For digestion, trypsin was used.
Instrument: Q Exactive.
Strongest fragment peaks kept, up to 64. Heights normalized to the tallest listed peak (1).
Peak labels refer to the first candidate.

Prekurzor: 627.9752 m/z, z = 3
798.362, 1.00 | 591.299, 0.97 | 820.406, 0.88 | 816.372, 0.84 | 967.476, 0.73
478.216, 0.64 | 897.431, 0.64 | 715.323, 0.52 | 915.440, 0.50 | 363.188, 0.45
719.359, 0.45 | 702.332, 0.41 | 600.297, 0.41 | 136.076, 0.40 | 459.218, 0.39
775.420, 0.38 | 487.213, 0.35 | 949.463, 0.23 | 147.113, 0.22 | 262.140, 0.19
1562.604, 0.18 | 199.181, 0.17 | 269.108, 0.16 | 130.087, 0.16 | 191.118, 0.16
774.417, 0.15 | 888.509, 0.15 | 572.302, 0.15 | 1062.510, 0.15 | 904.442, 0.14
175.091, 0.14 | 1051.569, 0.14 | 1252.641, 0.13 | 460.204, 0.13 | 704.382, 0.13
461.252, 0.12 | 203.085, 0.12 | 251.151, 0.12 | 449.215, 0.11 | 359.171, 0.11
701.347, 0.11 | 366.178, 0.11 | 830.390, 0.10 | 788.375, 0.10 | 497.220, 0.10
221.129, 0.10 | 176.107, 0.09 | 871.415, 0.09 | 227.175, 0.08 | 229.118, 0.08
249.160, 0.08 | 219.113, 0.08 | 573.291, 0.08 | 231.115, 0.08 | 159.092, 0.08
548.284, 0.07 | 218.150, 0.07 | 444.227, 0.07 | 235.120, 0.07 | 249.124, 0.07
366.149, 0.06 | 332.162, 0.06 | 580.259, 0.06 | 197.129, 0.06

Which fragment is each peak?
m/z 130.09: y1-17
m/z 147.11: y1
m/z 191.12: a2
m/z 219.11: b2
m/z 221.13: FT-28 internal
m/z 229.12: LD internal
m/z 231.12: FT-18 internal
m/z 249.12: FT internal
m/z 251.15: HL internal
m/z 262.14: y2
m/z 269.11: MH internal
m/z 363.19: y3
m/z 366.18: HLD internal
m/z 449.22: b8-18^2
m/z 459.22: a4
m/z 460.20: y4-18
m/z 478.22: y4
m/z 487.21: b4
m/z 497.22: MHLD internal
m/z 572.30: a5
m/z 573.29: y5-18
m/z 591.30: y5
m/z 600.30: b5
m/z 701.35: y6-18
m/z 702.33: y6-17
m/z 715.32: b6
m/z 719.36: y6
m/z 788.38: a7
m/z 798.36: b7-18
m/z 816.37: b7
m/z 820.41: y7
m/z 897.43: b8-18
m/z 915.44: b8
m/z 949.46: y8-18
m/z 967.48: y8
m/z 1062.51: b9

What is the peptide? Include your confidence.
AFMHLDTVFTQIDTDK - high

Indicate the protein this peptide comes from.
Arginine deiminase (arcA, A0AAE6IX00, Treponema phagedenis), residues 268 to 283.

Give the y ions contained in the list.
y1, y2, y3, y4, y5, y6, y7 and y8.

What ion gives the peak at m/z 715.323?
m/z 715.323 corresponds to b6, i.e. the first 6 residues (AFMHLD), charge 1+.

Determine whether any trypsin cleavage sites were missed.
Missed cleavages: none.